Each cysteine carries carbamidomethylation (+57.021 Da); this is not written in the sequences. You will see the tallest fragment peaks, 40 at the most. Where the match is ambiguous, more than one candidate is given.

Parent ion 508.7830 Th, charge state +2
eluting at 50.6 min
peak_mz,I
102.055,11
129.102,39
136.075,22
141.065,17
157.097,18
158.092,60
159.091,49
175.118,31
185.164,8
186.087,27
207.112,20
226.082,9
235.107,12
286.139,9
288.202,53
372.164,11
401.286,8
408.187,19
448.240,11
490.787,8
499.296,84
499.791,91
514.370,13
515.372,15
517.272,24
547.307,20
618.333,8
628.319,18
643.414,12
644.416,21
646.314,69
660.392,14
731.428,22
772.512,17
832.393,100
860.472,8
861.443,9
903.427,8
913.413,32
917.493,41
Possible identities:
* VGEAIVEATK, almost certain, 99%
Formula: C44H77N11O16 | Error: -3.5 ppm | Intensity explained: 18% | Cleavages seen: 6 of 9 | Specificity: one end was not made by the enzyme | Order taken from the database: E7-K10
Peaks accounted for: 448.240 is y4 | 547.307 is y5 | 660.392 is y6 | 731.428 is y7 | 860.472 is y8 | 917.493 is y9 | 157.097 is b2 | 286.139 is b3 | 129.102 is a2 | 102.055 is Imm-E

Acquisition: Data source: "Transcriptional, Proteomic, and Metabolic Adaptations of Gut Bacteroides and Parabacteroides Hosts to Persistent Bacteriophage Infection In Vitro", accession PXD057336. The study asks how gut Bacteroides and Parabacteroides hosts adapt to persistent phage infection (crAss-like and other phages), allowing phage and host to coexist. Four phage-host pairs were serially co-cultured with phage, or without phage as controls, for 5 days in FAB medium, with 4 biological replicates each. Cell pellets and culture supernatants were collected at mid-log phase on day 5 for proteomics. The proteins were cleaved with trypsin. The mass spectrometer used was Orbitrap Exploris 480, with HCD as the fragmentation method.